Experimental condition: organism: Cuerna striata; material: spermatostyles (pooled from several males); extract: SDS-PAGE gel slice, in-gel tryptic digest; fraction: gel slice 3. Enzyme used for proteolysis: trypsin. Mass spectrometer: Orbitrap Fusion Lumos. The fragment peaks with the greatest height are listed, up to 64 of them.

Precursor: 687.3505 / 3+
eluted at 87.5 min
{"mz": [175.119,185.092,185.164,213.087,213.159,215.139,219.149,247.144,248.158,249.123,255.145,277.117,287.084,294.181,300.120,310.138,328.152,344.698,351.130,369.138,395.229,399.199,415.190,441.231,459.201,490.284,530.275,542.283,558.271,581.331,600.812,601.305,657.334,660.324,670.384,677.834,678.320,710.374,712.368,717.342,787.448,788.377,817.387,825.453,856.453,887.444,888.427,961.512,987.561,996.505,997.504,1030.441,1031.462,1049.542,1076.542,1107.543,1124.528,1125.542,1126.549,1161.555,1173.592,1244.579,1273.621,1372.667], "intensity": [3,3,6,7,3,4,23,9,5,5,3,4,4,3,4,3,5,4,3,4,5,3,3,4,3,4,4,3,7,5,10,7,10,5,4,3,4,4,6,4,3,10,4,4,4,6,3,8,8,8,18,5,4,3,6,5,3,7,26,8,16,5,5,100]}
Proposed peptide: AAGMQVVMVPDSSVPTELTK, 0.99
Formula: C88H150N22O30S2
Theoretical neutral mass: 2059.0330 Da
Precursor error: -1.6 ppm
Neutral mass: 2059.030 Da
Residues the ladder does not order: A1-Q5, P15-T16, E17-L18, T19-K20
Matched peaks:
| m/z | ion |
|---|---|
| 1372.667 | b14 |
| 1173.592 | y11 |
| 657.334 | b7 |
| 788.377 | b8 |
| 961.512 | y9 |
| 558.271 | b6 |
| 1076.542 | y10 |
| 887.444 | b9 |
| 328.152 | PTE internal |
| 248.158 | y2 |
| 441.231 | PTEL internal |
| 530.275 | a6 |
| 856.453 | y16-H2O²⁺ |
| 300.120 | PDS internal |
| 344.698 | y6²⁺ |
| 490.284 | y4 |
| 670.384 | y6-H2O |
| 310.138 | PTE-H2O internal |
| 459.201 | b5 |
| 542.283 | PTELT internal |
| 787.448 | y7 |